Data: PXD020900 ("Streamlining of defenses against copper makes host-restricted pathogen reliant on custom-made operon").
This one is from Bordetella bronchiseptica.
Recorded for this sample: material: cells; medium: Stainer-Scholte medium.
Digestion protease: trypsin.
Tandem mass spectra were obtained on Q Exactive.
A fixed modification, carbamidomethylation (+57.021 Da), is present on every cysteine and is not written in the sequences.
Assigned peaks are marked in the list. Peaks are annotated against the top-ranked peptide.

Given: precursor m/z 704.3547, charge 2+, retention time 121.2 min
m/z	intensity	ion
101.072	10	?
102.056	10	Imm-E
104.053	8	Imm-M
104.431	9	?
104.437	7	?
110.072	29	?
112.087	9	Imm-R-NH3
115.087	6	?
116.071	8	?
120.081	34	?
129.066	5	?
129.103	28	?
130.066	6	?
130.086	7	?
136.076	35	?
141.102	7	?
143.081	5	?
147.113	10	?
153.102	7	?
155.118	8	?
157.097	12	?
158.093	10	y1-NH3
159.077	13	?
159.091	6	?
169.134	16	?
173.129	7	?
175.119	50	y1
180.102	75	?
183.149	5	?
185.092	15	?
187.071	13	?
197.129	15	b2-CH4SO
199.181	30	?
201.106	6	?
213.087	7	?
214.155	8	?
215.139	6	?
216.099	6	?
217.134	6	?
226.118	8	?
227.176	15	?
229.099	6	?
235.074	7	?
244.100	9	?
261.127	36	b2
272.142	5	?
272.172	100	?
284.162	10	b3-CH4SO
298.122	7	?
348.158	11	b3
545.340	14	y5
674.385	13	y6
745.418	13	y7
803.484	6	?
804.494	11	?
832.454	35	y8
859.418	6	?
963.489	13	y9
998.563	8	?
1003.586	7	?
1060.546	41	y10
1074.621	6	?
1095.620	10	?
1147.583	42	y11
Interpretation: LM[+15.9949]SPMSAEATVVR
Conf.: 0.99
Also possible: none close
Mods: oxidation on M2
Molecular formula: C58H102N16O20S2
Backbone bonds with an ion: 8 of 12
Source protein: Lon protease (lon_2, A0ABR4R9Y2)
Observed mass: 1406.695 Da